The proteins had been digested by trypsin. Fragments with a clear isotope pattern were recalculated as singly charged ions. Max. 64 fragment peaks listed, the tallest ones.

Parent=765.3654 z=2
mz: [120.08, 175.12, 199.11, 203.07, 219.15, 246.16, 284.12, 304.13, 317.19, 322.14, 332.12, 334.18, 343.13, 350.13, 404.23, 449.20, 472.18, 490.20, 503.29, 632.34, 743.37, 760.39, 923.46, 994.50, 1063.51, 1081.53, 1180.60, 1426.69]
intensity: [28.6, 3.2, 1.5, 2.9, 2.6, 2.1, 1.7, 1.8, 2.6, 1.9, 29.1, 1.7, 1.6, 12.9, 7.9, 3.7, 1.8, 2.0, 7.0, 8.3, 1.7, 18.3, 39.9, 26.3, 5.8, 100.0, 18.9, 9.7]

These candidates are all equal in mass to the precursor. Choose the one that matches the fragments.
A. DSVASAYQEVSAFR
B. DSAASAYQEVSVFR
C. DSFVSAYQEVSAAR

Candidate C. Matched b and y ions stand at 2 for A, 2 for B and 14 for C.

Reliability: almost certain
Assigned peaks: 175.12 is y1, 246.16 is y2, 317.19 is y3, 404.23 is y4, 503.29 is y5, 632.34 is y6, 760.39 is y7, 923.46 is y8, 994.50 is y9, 1081.53 is y10, 1180.60 is y11, 203.07 is b2, 350.13 is b3, 449.20 is b4, 743.37 is y7-17, 1063.51 is y10-18, 332.12 is b3-18, 322.14 is a3, 334.18 is internal SFV, 120.08 is immonium F